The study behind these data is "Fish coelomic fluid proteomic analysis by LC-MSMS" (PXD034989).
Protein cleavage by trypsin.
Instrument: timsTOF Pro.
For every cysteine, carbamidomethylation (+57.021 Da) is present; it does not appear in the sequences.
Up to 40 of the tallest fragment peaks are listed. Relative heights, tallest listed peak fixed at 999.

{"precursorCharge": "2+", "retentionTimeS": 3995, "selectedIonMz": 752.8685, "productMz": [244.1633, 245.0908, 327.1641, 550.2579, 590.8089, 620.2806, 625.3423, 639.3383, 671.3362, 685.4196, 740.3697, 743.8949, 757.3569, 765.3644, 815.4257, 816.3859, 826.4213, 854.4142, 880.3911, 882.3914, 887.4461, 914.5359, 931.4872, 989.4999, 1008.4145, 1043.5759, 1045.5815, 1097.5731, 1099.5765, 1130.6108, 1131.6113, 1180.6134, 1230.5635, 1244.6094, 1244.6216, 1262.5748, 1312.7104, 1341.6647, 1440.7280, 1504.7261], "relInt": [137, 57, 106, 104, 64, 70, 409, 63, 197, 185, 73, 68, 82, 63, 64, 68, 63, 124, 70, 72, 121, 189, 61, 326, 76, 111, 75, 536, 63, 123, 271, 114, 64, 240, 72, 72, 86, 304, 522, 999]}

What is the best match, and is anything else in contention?
1. YPM[Oxidation]PIFDPFHPK, probability 99%

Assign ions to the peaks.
{"244.1633": "y2", "625.3423": "y5", "639.3383": "y11-CH4SO++", "671.3362": "y11++", "740.3697": "y6", "765.3644": "b6", "816.3859": "b7-CH4SO", "880.3911": "b7", "887.4461": "y7", "1097.5731": "y9", "1180.6134": "y10-CH4SO", "1244.6094": "y10", "1341.6647": "y11", "1504.7261": "parent"}